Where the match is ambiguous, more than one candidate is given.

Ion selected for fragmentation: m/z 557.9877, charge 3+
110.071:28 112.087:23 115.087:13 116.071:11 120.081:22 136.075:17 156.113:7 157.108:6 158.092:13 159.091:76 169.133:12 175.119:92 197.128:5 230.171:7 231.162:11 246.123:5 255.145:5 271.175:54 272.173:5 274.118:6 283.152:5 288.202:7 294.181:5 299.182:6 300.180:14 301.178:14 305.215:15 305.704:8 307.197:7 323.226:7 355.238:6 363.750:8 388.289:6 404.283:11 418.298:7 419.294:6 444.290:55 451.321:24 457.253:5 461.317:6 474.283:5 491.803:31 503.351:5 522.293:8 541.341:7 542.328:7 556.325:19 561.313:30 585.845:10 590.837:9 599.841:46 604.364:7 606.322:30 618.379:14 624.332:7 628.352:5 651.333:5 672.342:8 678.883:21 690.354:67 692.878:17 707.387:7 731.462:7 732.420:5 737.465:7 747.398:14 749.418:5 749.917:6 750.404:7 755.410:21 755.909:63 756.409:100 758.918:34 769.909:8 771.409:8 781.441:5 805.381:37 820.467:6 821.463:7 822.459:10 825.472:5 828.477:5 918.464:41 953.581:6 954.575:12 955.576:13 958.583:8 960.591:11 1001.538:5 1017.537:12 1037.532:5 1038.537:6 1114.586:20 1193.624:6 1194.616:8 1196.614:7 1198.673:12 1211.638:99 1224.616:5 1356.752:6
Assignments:
175.12 → y_1
288.20 → y_2
474.28 → y_3
561.31 → y_4
690.35 → y_5
805.38 → y_6
918.46 → y_7
1017.54 → y_8
1114.59 → y_9
1211.64 → y_10
606.32 → y_10++
461.32 → b_1
231.16 → b_1++
491.80 → b_6++
556.33 → b_7++
1198.67 → b_8
599.84 → b_8++
692.88 → b_9++
749.42 → b_10++
157.11 → y_1-H2O
158.09 → y_1-NH3
271.18 → y_2-NH3
457.25 → y_3-NH3
672.34 → y_5-H2O
1193.62 → y_10-H2O
1194.62 → y_10-NH3
541.34 → b_2-NH3
737.47 → b_4-NH3
590.84 → b_8-H2O++
169.13 → int. PV-CO
197.13 → int. PV
246.12 → int. SW-CO
274.12 → int. SW
294.18 → int. PPV
522.29 → int. PPVLD
651.33 → int. PPVLDE
112.09 → Imm-R-NH3
159.09 → Imm-W
305.22 → whole tag
749.92 → b_10++ M+1
Best candidate: [+304.2071]-RPPVLDESWIR [very strong, 99%]
Elemental formula: C70[13C]7H123N19[15N]2O20 | Calculated mass: 1670.9429 Da | Error: -1.0 ppm | Intensity explained: 53% | Protein's organism: Homo sapiens | Residues the ladder does not order: none

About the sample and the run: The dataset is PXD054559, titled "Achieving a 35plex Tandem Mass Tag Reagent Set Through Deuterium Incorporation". The origin of the sample is Homo sapiens. Cell lysis in 8 M urea/EPPS, reduction (TCEP), alkylation (iodoacetamide), chloroform-methanol precipitation, Lys-C/trypsin digestion, TMTpro/TMTproD labelling with bridge channel, pooling, Sep-Pak desalting; Orbitrap Exploris 480 / Eclipse LC-MS/MS. Sample details: material: cells. Enzyme used for proteolysis: trypsin. The fragments were produced by HCD.